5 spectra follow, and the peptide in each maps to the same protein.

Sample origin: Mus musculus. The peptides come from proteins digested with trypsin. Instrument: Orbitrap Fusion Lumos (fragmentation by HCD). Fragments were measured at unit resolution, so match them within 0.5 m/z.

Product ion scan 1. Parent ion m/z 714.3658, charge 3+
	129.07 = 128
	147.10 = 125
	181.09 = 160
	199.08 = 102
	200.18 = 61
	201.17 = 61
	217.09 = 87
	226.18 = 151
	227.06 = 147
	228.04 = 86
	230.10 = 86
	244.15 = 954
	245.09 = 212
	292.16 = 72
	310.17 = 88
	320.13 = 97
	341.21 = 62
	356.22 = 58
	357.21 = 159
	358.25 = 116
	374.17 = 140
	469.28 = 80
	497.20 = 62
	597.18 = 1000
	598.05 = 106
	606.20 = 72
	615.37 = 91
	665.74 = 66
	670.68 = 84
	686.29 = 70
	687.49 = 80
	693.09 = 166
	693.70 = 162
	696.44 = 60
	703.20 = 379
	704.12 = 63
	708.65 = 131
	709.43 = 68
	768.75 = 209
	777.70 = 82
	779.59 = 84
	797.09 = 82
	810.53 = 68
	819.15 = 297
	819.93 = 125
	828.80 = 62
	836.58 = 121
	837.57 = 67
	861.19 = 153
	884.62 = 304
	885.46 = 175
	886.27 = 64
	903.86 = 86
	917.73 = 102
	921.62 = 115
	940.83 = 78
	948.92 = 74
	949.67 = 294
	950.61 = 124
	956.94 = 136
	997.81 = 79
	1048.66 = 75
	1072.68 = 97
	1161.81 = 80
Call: M[Oxidation]PEMTMPDIRLPEVQLPK
Match probability: 98%
Other possibilities: none
Annotation: 129.07 -> y1-H2O | 147.10 -> y1 | 217.09 -> a2 | 226.18 -> y2-H2O | 244.15 -> y2 | 356.22 -> b3-H2O | 357.21 -> y3 | 374.17 -> b3 | 469.28 -> y12 3+ | 597.18 -> y10 2+ | 606.20 -> b5 | 696.44 -> y6-NH3 | 703.20 -> y12 2+ | 708.65 -> p-H2O 3+ | 768.75 -> y13 2+ | 779.59 -> b13 2+ | 810.53 -> y7 | 819.15 -> y14 2+ | 828.80 -> b14 2+ | 884.62 -> y15 2+ | 948.92 -> y16 2+ | 949.67 -> b16 2+

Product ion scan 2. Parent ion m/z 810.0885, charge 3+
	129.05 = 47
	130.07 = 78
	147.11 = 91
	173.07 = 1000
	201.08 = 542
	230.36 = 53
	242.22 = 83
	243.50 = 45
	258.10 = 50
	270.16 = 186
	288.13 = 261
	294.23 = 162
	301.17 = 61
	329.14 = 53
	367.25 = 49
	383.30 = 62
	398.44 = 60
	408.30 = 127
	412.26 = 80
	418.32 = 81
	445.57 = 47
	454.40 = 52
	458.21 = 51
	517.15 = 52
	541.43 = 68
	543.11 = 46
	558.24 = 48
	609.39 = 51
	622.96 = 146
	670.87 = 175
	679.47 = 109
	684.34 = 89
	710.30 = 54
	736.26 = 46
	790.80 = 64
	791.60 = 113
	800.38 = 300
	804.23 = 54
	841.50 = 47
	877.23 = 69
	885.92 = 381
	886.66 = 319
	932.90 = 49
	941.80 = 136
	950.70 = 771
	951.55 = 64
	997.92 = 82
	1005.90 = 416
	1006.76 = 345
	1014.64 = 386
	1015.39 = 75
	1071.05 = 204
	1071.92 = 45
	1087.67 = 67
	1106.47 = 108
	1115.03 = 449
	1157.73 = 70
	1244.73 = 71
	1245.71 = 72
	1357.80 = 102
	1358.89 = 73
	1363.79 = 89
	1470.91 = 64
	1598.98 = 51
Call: SLSLQEGDQLLSARVFFENFK
Match probability: 99%
Other possibilities: none
Annotation: 129.05 -> y1-H2O | 130.07 -> y1-NH3 | 147.11 -> y1 | 173.07 -> a2 | 201.08 -> b2 | 270.16 -> b3-H2O | 288.13 -> b3 | 294.23 -> y2 | 383.30 -> b4-H2O | 408.30 -> y3 | 622.96 -> y10 2+ | 679.47 -> y11 2+ | 684.34 -> y5 | 800.38 -> y13 2+ | 804.23 -> p-H2O 3+ | 885.92 -> y15 2+ | 941.80 -> y16-H2O 2+ or y16-NH3 2+ | 950.70 -> y16 2+ | 1014.64 -> y17 2+ | 1071.05 -> y18 2+ | 1115.03 -> y19 2+ | 1157.73 -> y9 | 1244.73 -> y10 | 1357.80 -> y11 | 1358.89 -> y11 isotope | 1470.91 -> y12 | 1598.98 -> y13

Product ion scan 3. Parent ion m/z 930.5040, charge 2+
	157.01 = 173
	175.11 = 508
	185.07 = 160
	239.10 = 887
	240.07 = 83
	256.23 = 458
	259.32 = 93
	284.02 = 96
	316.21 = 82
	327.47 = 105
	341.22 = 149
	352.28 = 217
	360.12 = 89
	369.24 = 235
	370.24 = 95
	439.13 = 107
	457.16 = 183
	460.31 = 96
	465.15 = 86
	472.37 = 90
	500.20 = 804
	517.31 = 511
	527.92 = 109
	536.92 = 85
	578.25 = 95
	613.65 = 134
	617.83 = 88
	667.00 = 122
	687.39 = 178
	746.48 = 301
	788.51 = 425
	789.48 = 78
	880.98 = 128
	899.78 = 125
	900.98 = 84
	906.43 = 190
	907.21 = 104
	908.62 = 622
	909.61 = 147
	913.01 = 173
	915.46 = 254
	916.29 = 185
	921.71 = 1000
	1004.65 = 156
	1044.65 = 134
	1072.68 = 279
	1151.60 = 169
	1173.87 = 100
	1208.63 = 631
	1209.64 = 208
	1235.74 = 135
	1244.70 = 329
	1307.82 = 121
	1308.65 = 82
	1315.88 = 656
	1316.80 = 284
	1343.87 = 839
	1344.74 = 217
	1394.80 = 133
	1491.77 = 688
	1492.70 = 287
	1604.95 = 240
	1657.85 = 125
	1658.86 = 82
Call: VRLPSVGFSETAVPGSTR
Match probability: 99%
Other possibilities: none
Annotation: 175.11 -> y1 | 239.10 -> b2-NH3 | 256.23 -> b2 | 341.22 -> a3 | 352.28 -> b3-NH3 | 369.24 -> b3 | 472.37 -> b9 2+ | 517.31 -> y5 | 536.92 -> b10 2+ | 687.39 -> y7 | 746.48 -> y15 2+ | 788.51 -> y8 | 789.48 -> y8 isotope | 880.98 -> y17 2+ | 921.71 -> p-H2O 2+ | 1004.65 -> y10 | 1044.65 -> a10 | 1072.68 -> b10 | 1151.60 -> y11 | 1208.63 -> y12 | 1209.64 -> y12 isotope | 1244.70 -> b12 | 1307.82 -> y13 | 1308.65 -> y13 isotope | 1343.87 -> b13 | 1344.74 -> b13 isotope | 1394.80 -> y14 | 1491.77 -> y15 | 1492.70 -> y15 isotope | 1604.95 -> y16

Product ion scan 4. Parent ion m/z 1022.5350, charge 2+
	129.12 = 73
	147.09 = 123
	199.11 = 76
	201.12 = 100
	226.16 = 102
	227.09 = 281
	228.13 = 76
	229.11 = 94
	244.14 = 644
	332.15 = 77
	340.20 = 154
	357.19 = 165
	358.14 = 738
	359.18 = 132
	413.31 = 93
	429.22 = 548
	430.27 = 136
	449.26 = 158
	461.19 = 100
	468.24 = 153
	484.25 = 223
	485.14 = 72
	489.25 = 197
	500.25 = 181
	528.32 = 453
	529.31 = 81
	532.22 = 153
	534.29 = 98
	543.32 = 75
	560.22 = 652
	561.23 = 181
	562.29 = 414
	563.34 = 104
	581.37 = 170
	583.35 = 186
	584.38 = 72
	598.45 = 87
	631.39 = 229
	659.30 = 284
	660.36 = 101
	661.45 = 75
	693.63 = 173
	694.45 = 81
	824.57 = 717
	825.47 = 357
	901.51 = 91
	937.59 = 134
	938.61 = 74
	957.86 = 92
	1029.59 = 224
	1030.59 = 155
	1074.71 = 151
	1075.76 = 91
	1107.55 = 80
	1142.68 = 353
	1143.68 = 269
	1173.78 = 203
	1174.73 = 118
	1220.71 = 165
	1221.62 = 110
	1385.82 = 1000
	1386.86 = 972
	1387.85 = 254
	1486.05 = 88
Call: MPEMAVPDVHLPELQLPK
Match probability: 99%
Other possibilities: none
Annotation: 129.12 -> y1-H2O | 147.09 -> y1 | 201.12 -> a2 | 226.16 -> y2-H2O | 227.09 -> y2-NH3 | 229.11 -> b2 | 244.14 -> y2 | 340.20 -> b3-H2O or y3-NH3 | 357.19 -> y3 | 358.14 -> b3 | 359.18 -> b3 isotope | 461.19 -> a4 | 468.24 -> y4-NH3 | 489.25 -> b4 | 532.22 -> a5 | 543.32 -> b5-NH3 | 560.22 -> b5 | 561.23 -> b5 isotope | 581.37 -> y5-NH3 | 598.45 -> y5 | 631.39 -> a6 | 659.30 -> b6 | 660.36 -> b6 isotope | 693.63 -> y12 2+ | 824.57 -> y7 | 825.47 -> y7 isotope | 937.59 -> y8 | 938.61 -> y8 isotope | 1074.71 -> y9 | 1075.76 -> y9 isotope | 1107.55 -> b10 | 1173.78 -> y10 | 1174.73 -> y10 isotope | 1220.71 -> b11 | 1221.62 -> b11 isotope | 1385.82 -> y12 | 1386.86 -> y12 isotope

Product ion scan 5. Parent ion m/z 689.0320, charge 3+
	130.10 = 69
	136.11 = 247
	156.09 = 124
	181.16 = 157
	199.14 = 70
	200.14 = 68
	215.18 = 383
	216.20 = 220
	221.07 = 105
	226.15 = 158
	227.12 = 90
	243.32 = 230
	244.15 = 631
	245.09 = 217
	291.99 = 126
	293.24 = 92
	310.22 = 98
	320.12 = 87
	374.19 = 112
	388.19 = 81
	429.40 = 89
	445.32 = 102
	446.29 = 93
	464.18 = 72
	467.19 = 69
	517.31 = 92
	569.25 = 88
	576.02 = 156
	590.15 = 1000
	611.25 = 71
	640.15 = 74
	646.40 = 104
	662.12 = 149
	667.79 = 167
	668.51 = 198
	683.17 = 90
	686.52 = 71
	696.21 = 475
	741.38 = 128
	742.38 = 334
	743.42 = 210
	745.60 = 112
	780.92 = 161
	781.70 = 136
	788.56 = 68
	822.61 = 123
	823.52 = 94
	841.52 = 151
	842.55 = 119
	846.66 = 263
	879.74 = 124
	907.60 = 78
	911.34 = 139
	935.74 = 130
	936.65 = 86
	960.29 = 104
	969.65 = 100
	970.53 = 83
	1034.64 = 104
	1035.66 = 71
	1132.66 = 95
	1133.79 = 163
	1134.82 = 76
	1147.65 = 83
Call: M[Oxidation]PEMAVPDVRLPEVQLPK
Match probability: 98%
Other possibilities: none
Annotation: 130.10 -> y1-NH3 | 226.15 -> y2-H2O | 243.32 -> y4 2+ | 244.15 -> y2 | 374.19 -> b3 | 467.19 -> y4-H2O | 576.02 -> b5 | 590.15 -> y10 2+ | 640.15 -> y17 3+ | 667.79 -> b12-H2O 2+ | 683.17 -> p-H2O 3+ | 696.21 -> y12 2+ | 741.38 -> b13 2+ | 745.60 -> y13 2+ | 780.92 -> y14 2+ | 846.66 -> y15 2+ | 911.34 -> y16 2+ or b16 2+

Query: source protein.
Periaxin (Prx, O55103).

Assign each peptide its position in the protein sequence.
SLSLQEGDQLLSARVFFENFK (56-76), MPEMAVPDVHLPELQLPK (596-613), MPEMAVPDVRLPEVQLPK (622-639), MPEMTMPDIRLPEVQLPK (648-665), VRLPSVGFSETAVPGSTR (1365-1382).

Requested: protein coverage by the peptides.
93 of 1391 amino acid residues (7%).